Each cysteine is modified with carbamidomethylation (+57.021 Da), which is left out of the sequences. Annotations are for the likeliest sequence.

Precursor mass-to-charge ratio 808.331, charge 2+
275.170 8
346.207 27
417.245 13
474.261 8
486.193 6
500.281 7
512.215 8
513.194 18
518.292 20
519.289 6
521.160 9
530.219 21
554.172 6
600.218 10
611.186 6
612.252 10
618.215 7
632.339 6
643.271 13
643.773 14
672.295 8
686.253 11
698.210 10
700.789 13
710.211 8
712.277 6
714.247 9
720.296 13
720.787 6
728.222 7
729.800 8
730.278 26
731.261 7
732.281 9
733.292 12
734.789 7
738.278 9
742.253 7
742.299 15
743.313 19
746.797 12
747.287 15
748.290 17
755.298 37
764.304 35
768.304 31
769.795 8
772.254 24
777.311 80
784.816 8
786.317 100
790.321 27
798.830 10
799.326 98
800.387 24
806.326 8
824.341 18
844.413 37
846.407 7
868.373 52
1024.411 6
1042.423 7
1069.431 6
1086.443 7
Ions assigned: 275.170 (y2) | 346.207 (y3) | 417.245 (y4) | 518.292 (y5) | 632.339 (y6) | 868.373 (y8) | 1086.443 (y10) | 643.271 (y12^2) | 700.789 (y13^2) | 530.219 (b5) | 748.290 (b7) | 500.281 (y5-H2O) | 742.299 (y14-H2O^2) | 513.194 (b5-NH3) | 730.278 (b7-H2O) | 731.261 (b7-NH3) | 720.296 (a7) | 799.326 (parent-H2O^2) | 643.773 (y12^2 13C)
Best hit: NTDQASMPDNTAAQK with an aluminium ion in place of three protons (+23.958 Da) (unlocalised) (probable, 90%)
Measured neutral mass: 1614.647 Da

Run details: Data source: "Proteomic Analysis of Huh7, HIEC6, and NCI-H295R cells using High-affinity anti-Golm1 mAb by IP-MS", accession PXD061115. Source organism: Homo sapiens. Sample details: strain: NCI-H295R; treatment: control IgG pull-down; extract: immunoprecipitation. Enzymatic digestion was performed using trypsin. The measurements were made on Bruker Daltonics timsTOF series.